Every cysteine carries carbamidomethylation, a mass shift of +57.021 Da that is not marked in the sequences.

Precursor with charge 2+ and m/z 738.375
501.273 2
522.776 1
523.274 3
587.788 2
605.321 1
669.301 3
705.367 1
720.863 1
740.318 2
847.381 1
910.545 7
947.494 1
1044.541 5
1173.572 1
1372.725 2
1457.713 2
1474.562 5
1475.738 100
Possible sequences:
  DSSFEPLAKPTQR, good
Modified residues: none | Elemental formula: C64H102N18O22 | Monoisotopic mass: 1474.7416 Da | Matched intensity: 8% | Bonds covered: 4 of 12 | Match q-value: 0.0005 | Source protein: aspartyl aminopeptidase (PDIGIT_LOCUS10886, A0A9W4UKC7) | Location: 240-252 | Organism: Periconia digitata | Precursor neutral mass: 1474.735 Da
Peak annotations: 501.27 (y4) | 847.38 (b8) | 910.55 (y8) | 1173.57 (b11)

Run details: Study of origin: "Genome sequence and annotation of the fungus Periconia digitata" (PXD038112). The sample is from Periconia digitata. The sample: strain: Y3 (CNCM I-4278); material: mycelium. Digestion of the proteins employed trypsin. Instrument for these spectra: timsTOF Pro.